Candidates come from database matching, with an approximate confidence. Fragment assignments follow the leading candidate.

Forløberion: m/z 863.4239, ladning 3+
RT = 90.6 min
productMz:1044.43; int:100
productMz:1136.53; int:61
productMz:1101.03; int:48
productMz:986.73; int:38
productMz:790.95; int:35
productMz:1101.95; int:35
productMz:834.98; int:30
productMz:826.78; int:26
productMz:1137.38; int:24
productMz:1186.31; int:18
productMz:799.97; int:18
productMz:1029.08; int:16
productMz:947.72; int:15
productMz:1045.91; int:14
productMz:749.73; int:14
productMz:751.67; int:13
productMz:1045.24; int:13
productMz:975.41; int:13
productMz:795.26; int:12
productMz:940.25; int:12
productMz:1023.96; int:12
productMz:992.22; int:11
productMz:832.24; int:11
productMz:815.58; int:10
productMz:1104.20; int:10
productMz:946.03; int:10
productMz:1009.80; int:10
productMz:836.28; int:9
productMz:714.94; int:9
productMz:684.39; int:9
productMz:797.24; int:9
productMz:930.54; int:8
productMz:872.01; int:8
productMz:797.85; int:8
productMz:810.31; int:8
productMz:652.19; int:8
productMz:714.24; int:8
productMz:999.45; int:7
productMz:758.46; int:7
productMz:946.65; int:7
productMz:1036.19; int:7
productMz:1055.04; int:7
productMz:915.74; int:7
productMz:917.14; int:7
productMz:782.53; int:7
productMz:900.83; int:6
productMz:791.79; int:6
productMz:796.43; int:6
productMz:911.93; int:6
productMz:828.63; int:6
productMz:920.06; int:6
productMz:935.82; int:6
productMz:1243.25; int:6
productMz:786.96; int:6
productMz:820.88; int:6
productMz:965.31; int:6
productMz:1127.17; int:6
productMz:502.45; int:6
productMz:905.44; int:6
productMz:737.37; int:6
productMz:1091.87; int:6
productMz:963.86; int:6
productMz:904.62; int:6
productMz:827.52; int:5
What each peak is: 502.45 b5; 749.73 y15^2; 790.95 y23^3; 799.97 y16^2; 986.73 y19^2; 1044.43 b20^2 or y20^2; 1136.53 y22^2
Proposed peptides:
#1 AFVALDDEETASVSTATEHIAASPR (85%)
Mods: none | Elemental formula: C110H174N30O42 | Theoretical neutral mass: 2587.2402 Da | Precursor error: +3.7 ppm | Intensity explained: 31% | Cleavages seen: 6 of 24 | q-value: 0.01 | Neutral mass: 2587.250 Da | Order not shown by the fragments: A1-F2, A4-L5, D7-E9, A11-R25

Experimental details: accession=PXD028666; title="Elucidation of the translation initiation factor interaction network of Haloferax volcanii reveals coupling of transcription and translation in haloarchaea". The sample was taken from Haloferax volcanii. Peptides were produced with trypsin as the protease. Mass spectrometer LTQ Orbitrap Velos, fragmentation CID. Fragments were measured at unit resolution, so match them within 0.5 m/z.